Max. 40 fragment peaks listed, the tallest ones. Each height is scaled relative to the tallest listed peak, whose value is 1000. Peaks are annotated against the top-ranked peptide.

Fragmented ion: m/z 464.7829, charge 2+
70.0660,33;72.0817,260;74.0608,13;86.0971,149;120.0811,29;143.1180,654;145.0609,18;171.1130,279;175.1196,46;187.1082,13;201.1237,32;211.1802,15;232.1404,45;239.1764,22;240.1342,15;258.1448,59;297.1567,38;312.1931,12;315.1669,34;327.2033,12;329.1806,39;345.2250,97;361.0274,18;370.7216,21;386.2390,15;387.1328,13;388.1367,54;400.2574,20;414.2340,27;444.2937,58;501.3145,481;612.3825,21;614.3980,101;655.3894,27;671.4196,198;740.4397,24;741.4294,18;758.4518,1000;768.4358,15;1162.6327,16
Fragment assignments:
175.1196: y1 +R
232.1404: y2 +G
345.2250: y3 +I
444.2937: y4 +V
501.3145: y5 +G
614.3980: y6 +L
671.4196: y7 +G
758.4518: y8 +S
171.1130: b2 +AV
258.1448: b3 +S
315.1669: b4 +G
740.4397: y8-H2O
741.4294: y8-NH3
370.7216: y8-H2O++
240.1342: b3-H2O
297.1567: b4-H2O
143.1180: a2
145.0609: internal-SG
187.1082: internal-VS
327.2033: internal-GLGV
72.0817: imm(V)
86.0971: imm(L/I)
Proposed sequence: AVSGLGVIGR (almost certain, 99%)
Modifications: none
Calculated mass: 927.5502 Da
Precursor error: +1.2 ppm
Protein: DNA topoisomerase 2-beta (TOP2B, Q02880)
Observed mass: 927.551 Da

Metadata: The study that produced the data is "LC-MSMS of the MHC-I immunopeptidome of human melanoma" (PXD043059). The biological source of the sample is Homo sapiens. Sample details: extract: MHC class I immunoprecipitated peptides. No protease was used to prepare these peptides. MS/MS acquired on orbitrap.